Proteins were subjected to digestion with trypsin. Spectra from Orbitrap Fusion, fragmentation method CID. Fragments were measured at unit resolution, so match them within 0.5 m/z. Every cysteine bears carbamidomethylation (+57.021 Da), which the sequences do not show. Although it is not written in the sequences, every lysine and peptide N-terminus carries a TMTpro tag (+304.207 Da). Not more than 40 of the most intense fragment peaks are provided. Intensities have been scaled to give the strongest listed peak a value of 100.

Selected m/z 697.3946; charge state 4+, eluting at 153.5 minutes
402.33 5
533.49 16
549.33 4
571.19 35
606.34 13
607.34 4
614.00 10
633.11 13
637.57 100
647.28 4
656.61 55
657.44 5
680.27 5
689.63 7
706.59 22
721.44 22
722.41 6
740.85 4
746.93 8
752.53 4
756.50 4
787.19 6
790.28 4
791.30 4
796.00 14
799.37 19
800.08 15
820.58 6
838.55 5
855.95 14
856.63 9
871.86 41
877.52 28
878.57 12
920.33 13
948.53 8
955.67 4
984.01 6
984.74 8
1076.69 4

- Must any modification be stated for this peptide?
  No, none.

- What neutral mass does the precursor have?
  Using (m/z − 1.00728) × 4, the mass is 2785.549 Da.

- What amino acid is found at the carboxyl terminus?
  It is arginine (R).

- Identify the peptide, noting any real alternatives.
  VKDALEFWLQAGVDGFQVR
Confidence: 99%

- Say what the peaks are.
  402.33  y3
549.33  y4
606.34  y5
607.34  y5 13C
633.11  b6²⁺
706.59  b7²⁺
721.44  y6
722.41  y6 13C
820.58  y7
855.95  b9²⁺
877.52  y8
878.57  y8 13C
920.33  b10²⁺
948.53  y9
955.67  b11²⁺
1076.69  y10

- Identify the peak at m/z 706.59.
  m/z: 706.59 | Ion: b7²⁺ | Description: the first 7 residues (VKDALEF), charge 2+